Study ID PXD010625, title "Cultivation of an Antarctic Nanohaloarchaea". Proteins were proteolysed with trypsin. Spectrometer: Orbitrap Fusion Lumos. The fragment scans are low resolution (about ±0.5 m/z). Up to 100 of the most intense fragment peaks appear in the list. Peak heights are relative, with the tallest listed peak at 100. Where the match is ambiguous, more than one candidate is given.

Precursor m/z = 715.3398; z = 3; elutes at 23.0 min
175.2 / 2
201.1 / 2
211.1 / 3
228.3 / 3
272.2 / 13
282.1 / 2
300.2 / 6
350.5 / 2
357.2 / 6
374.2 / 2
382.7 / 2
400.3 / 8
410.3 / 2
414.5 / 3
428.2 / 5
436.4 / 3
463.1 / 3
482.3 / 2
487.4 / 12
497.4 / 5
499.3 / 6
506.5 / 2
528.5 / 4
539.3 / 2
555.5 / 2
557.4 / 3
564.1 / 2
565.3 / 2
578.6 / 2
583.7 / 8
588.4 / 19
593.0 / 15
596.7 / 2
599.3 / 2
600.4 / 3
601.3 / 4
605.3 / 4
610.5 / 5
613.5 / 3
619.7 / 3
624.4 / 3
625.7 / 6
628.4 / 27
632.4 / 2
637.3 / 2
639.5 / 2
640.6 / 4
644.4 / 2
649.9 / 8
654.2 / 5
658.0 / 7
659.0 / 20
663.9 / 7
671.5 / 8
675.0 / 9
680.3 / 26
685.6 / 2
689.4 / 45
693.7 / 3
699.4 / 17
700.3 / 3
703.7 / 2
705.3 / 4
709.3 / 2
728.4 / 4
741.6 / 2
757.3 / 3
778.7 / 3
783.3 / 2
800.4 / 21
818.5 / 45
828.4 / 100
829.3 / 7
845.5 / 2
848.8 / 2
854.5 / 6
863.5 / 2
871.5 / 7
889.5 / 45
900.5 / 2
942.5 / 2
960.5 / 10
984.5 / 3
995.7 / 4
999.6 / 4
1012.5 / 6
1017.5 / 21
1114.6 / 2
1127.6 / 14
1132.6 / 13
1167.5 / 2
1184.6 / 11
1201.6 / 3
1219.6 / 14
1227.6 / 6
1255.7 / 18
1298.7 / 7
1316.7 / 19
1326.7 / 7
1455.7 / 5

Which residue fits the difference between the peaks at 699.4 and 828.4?
The spacing of 129.0 matches glutamate (E), whose residue mass is 129.0.

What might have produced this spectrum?
1. ARPATMAEPSDGAAETTSQPR (confidence 99%)

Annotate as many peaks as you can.
175.2 y_1
228.3 b_2
272.2 y_2
400.3 y_3
487.4 y_4
497.4 b_5
588.4 y_5
593.0 b_12 2+
628.4 b_6
649.9 y_13-H2O 2+
659.0 y_13 2+
663.9 b_14 2+
689.4 y_6
699.4 b_7
700.3 b_7 isotope
728.4 b_15 2+
800.4 y_7-H2O or a_8
818.5 y_7
828.4 b_8
871.5 y_8-H2O
889.5 y_8
960.5 y_9
999.6 y_10-H2O
1012.5 b_10
1017.5 y_10
1114.6 y_11-H2O
1127.6 b_11
1132.6 y_11
1184.6 b_12
1201.6 y_12-H2O
1219.6 y_12
1255.7 b_13
1316.7 y_13
1326.7 b_14
1455.7 b_15

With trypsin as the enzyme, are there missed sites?
None were missed.

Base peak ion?
The signal at m/z 828.4 corresponds to b_8, namely the first 8 residues (ARPATMAE), charge 1+.

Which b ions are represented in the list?
b2, b5, b6, b7, b8, b10, b11, b12, b13, b14 and b15.

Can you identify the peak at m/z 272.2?
That peak, m/z 272.2, is y_2: the last 2 residues (PR), charge 1+.